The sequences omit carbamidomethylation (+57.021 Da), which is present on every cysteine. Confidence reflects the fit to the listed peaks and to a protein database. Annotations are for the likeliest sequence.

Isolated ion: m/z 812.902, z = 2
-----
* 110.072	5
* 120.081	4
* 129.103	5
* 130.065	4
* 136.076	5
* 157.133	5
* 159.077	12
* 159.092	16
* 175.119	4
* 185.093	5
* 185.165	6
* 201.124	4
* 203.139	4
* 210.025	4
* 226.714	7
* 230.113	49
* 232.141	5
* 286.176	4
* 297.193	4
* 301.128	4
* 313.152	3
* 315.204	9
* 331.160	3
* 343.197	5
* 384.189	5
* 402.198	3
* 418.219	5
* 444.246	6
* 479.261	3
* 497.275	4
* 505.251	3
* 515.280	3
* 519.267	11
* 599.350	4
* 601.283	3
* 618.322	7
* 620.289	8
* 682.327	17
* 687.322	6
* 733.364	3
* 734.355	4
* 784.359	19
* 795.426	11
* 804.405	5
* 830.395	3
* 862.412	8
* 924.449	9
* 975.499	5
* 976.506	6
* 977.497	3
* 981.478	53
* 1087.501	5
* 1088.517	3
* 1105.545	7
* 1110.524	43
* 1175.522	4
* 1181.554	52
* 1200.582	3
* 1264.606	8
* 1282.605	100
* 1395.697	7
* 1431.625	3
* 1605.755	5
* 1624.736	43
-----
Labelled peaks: 175.12: y1 +R | 232.14: y2 +G | 418.22: y3 +W | 519.27: y4 +T | 682.33: y5 +Y | 924.45: y7 +EL | 981.48: y8 +G | 1110.52: y9 +E | 1181.55: y10 +A | 1282.61: y11 +T | 1395.70: y12 +I | 159.08: b2 +SA | 230.11: b3 +A | 343.20: b4 +I | 444.25: b5 +T | 515.28: b6 +A | 830.40: b9 +EGE | 1264.61: y11-H2O | 497.28: b6-H2O | 1088.52: b11-H2O | 315.20: a4 | 286.18: int(AIT) | 136.08: immonium Y | 159.09: immonium W
Candidates:
* SAAITAEGELYTWGR | very strong, 99%
Elemental formula: C72H109N19O24 | Share of listed intensity explained: 64% | Cleavages seen: 13 of 14 | Measured neutral mass: 1623.789 Da | Peptide ends: one end was not made by the enzyme

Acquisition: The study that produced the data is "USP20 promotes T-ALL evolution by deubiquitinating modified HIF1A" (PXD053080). Taxon: Homo sapiens. The sample: material: cell lysate immunoprecipitate; genotype: USP20-Flag overexpression; treatment: anti-Flag (USP20-Flag) pull-down. Digestion was done with trypsin. Acquired on Orbitrap Exploris 480. Fragments with a clear isotope pattern were recalculated as singly charged ions.